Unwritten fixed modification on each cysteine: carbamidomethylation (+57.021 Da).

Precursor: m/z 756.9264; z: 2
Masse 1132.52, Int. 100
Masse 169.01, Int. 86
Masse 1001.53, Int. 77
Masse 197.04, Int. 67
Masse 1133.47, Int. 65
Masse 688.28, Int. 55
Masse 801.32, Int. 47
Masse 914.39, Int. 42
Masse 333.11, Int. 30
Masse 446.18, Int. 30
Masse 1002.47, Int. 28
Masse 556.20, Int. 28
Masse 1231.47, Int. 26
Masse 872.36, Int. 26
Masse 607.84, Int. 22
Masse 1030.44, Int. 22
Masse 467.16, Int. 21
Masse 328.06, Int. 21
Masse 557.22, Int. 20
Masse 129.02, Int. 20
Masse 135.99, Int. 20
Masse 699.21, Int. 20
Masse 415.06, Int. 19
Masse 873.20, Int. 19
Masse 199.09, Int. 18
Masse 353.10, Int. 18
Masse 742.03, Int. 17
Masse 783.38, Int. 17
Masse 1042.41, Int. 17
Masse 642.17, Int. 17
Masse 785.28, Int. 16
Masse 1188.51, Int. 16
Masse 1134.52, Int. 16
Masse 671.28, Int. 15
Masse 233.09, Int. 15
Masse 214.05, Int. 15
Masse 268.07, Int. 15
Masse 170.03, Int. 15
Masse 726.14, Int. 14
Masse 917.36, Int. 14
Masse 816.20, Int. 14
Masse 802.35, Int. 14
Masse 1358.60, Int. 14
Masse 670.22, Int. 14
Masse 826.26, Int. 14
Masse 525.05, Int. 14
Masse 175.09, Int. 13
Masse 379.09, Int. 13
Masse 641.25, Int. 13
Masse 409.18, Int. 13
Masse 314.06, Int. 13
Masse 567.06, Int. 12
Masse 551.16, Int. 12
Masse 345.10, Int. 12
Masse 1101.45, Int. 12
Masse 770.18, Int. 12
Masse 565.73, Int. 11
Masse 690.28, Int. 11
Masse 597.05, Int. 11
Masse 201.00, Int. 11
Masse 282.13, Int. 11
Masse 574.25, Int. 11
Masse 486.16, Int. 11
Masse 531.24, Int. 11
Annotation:
129.02 → y1-H2O+
282.13 → b3+
333.11 → y3+
353.10 → a4+
446.18 → y4+
556.20 → y5-H2O+
574.25 → y5+
670.22 → y6-H2O+
671.28 → y6-NH3+
688.28 → y6+
783.38 → y7-H2O+
801.32 → y7+
802.35 → y7+ 13C
914.39 → y8+
1001.53 → y9+
1002.47 → y9+ 13C
1132.52 → y10+
1133.47 → y10+ 13C
1231.47 → y11+
Proposed sequence: IAPVMSLLNQIGEK (0.99)
Elemental formula: C67H117N17O20S
Theoretical neutral mass: 1511.8382 Da
Precursor error: +0.1 ppm
Bonds covered: 9 of 13
Source protein: Aldo/keto reductase (Tery_0458, Q119A8)
Protein positions: 242-255
Taxon: Trichodesmium erythraeum
Measured neutral mass: 1511.838 Da
Order taken from the database: I1-P3, G12-K14

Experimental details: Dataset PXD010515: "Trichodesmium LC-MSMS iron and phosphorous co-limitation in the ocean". Sample species: Trichodesmium erythraeum IMS101. Sample conditions: strain: IMS101. Proteins were cut into peptides with trypsin. Measured on Orbitrap Fusion. Low-resolution MS/MS; allow 0.5 m/z on fragment masses.